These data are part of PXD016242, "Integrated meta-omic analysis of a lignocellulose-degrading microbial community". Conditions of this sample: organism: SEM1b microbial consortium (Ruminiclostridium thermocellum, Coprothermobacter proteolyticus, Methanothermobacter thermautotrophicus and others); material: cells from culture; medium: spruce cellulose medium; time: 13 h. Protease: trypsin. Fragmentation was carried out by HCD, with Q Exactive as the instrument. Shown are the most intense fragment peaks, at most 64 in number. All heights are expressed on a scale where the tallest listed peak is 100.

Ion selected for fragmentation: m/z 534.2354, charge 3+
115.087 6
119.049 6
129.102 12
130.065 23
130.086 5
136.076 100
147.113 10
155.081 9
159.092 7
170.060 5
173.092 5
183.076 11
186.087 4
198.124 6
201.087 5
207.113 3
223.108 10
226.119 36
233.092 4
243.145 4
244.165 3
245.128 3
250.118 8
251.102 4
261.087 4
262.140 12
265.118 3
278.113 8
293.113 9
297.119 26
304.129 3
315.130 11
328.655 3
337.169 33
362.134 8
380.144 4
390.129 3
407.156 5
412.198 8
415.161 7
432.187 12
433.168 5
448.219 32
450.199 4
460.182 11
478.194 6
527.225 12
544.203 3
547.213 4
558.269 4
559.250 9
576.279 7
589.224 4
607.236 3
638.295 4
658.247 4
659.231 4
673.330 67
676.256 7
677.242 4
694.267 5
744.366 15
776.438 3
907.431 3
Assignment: no peptide assigned